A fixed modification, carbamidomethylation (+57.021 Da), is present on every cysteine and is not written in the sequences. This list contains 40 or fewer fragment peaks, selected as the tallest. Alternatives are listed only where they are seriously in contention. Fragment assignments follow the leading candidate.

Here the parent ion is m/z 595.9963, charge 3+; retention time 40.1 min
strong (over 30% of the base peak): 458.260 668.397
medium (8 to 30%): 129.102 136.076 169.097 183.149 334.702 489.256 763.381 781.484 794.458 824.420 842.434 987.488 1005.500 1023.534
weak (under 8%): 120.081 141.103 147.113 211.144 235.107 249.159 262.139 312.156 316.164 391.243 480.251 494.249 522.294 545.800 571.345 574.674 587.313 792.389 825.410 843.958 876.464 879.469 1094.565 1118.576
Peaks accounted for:
129.10	y1-H2O
136.08	imm. Y
147.11	y1
183.15	internal-LP-CO
211.14	internal-LP
262.14	y2
312.16	internal-PVD
334.70	y6++
391.24	y7++
458.26	y4
494.25	b9-H2O++
522.29	internal-PLPVD
571.35	y5
668.40	y6
781.48	y7
824.42	b8-H2O
825.41	b8-NH3
842.43	b8
843.96	y15++
987.49	b9-H2O
1005.50	b9
1118.58	b10
Top hit: VNNKLDGTYLPLPVDK
Posterior probability: 99%
Calculated monoisotopic mass: 1784.9672 Da
Share of listed intensity explained: 73%
Bonds covered: 8 of 15
Residues the ladder does not order: N2-T8, P13-V14

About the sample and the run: Conditions of this sample: run type: standard. Peptides were fragmented with HCD. Material: synthetic peptides.